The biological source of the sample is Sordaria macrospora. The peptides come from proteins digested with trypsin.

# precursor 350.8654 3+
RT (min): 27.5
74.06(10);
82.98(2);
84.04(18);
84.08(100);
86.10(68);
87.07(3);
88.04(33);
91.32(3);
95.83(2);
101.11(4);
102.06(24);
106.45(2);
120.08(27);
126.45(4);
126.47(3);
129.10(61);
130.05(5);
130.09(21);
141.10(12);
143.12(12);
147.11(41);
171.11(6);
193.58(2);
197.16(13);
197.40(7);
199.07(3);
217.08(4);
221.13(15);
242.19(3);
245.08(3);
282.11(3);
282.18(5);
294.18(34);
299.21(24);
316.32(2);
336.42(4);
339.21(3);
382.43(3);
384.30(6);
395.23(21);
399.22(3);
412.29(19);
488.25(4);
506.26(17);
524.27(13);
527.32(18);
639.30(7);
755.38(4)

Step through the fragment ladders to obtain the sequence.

The precursor has m/z 350.8654 and charge 3+, which gives a neutral mass of 1049.574 Da.

y series | from C-terminus | start H2O + H+ (19.018):
y1 147.11: +128.09 = K
y2 294.18: +147.07 = F
y3 395.23: +101.05 = T
y4 524.27: +129.04 = E
y5 639.30: +115.03 = D
Difference between MH+ and the last y ion: 411.28 = a stretch of undetermined residues

b series, N-terminal end first, starting from the mass of a proton (1.007):
b2 242.19: +241.18 = a gap consistent with K + L/I
b3 299.21: +57.02 = G
b4 412.29: +113.08 = L/I
b5 527.32: +115.03 = D

Putting the steps together: {241.18}GLDETFK. This is not a full sequence. Leu and Ile weigh the same, so both are written L.

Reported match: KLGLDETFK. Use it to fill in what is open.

241.18 = KL (calculated 241.179)
The whole peptide comes to 1049.576 Da, against 1049.574 measured.

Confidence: near certain, 99%
Fragment annotation:
mz,ion
74.06,y1 2+
84.04,immonium E-H2O
84.08,immonium K-NH3
86.10,immonium L/I
88.04,immonium D
101.11,a1
102.06,immonium E
120.08,immonium F
129.10,y1-H2O
130.09,y1-NH3
141.10,b3-H2O 2+
143.12,int(LG-CO)
147.11,y1
171.11,int(LG)
217.08,int(DE-CO)
242.19,b2
245.08,int(DE)
282.18,b3-NH3
294.18,y2
299.21,b3
384.30,a4
395.23,y3
412.29,b4
506.26,y4-H2O
524.27,y4
527.32,b5
639.30,y5